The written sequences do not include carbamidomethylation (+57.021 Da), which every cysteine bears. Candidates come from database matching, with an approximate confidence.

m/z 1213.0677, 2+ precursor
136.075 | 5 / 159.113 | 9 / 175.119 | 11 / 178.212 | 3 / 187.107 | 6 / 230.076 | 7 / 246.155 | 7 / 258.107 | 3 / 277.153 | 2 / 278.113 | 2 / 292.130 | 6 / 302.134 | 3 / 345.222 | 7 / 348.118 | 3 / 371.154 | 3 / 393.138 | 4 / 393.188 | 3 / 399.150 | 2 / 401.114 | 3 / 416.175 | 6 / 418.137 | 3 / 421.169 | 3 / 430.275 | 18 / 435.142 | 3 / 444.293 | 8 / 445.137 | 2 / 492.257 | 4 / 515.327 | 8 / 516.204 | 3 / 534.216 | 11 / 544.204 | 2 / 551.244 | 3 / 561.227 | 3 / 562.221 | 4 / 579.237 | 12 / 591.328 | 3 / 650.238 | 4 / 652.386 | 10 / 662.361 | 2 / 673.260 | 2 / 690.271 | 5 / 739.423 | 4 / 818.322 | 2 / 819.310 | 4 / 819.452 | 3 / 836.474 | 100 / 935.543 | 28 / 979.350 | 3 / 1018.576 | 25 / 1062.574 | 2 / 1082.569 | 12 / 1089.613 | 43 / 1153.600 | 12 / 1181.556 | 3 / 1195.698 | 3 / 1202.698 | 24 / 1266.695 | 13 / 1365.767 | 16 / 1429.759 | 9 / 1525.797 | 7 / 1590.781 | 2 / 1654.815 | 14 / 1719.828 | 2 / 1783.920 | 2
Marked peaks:
mz,ion
175.12,y1
246.16,y2
345.22,y3
444.29,y4
515.33,y5
652.39,y6
739.42,y7
836.47,y8
935.54,y9
1082.57,y10
1153.60,y11
1266.70,y12
1429.76,y13
187.11,b2
302.13,b3
416.18,b4
579.24,b5
819.45,y8-NH3
1018.58,y10-CH4SO
1089.61,y11-CH4SO
1202.70,y12-CH4SO
1365.77,y13-CH4SO
1525.80,y14-CH4SO
399.15,b4-NH3
561.23,b5-H2O
562.22,b5-NH3
690.27,b6-NH3
818.32,b7-H2O
819.31,b7-NH3
979.35,b8-NH3
159.11,a2
551.24,a5
230.08,int. DN
258.11,int. QE
277.15,int. YL
278.11,int. NY
292.13,int. YQ
393.14,int. DNY
393.19,int. PSHA
418.14,int. QEC
421.17,int. YQE
492.26,int. PSHAV
136.08,immonium Y
What it could be:
* SVDNYQECYLAM(ox)VPSHAVVAR [0.99]
Bond coverage: 17 of 20
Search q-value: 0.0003
Precursor neutral mass: 2424.121 Da

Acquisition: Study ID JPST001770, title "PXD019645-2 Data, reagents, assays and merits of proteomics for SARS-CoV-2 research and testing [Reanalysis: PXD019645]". Digested with trypsin. Recorded on Orbitrap Fusion Lumos.